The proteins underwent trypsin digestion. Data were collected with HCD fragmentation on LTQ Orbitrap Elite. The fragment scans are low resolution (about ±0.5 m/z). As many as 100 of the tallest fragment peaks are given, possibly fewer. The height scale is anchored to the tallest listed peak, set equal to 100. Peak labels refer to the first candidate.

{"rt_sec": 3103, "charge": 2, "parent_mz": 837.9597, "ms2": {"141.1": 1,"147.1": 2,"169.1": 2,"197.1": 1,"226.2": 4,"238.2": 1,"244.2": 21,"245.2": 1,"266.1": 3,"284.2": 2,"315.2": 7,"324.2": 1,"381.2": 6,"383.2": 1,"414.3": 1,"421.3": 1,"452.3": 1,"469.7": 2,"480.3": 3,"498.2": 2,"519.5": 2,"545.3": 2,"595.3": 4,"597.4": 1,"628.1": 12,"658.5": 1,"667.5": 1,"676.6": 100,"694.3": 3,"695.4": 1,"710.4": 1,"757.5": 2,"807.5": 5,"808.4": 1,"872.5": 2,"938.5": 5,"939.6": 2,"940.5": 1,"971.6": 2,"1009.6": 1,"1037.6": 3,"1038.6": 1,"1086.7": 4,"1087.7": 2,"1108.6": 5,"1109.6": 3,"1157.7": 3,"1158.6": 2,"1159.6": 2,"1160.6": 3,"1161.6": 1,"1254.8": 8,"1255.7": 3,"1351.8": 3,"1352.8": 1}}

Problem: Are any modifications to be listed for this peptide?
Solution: Yes; cyclisation to pyroglutamate on the N-terminus.

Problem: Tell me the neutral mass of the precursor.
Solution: Computed: 1673.905 Da. Method: (m/z − 1.00728) × 2.

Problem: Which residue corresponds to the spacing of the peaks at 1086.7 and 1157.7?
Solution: The spacing of 71.0 matches alanine (A), whose residue mass is 71.0.

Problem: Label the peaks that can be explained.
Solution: 147.1 y1, 226.2 y2-H2O, 244.2 y2, 315.2 y3, 545.3 y5, 628.1 y12++, 658.5 y6, 676.6 y13++, 757.5 y7, 872.5 y8, 971.6 y9, 1086.7 y10, 1087.7 y10 isotope, 1157.7 y11, 1158.6 y11 isotope, 1254.8 y12, 1255.7 y12 isotope, 1351.8 y13, 1352.8 y13 isotope

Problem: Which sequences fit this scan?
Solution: [-17.0265]-QIVPPADVDVIMVAPK (prob. 0.99)

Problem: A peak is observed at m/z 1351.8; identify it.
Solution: m/z 1351.8 corresponds to y13, i.e. the last 13 residues (PPADVDVIMVAPK), charge 1+.

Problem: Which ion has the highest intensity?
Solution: m/z 676.6 = y13++; the last 13 residues (PPADVDVIMVAPK), charge 2+.

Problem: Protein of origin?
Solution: Ketol-acid reductoisomerase (NADP(+)) (ilvC, B8I1T8, Ruminiclostridium cellulolyticum), residues 116 to 131 (other genes whose proteins hold it: 1).

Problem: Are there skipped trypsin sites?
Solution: Count: 0.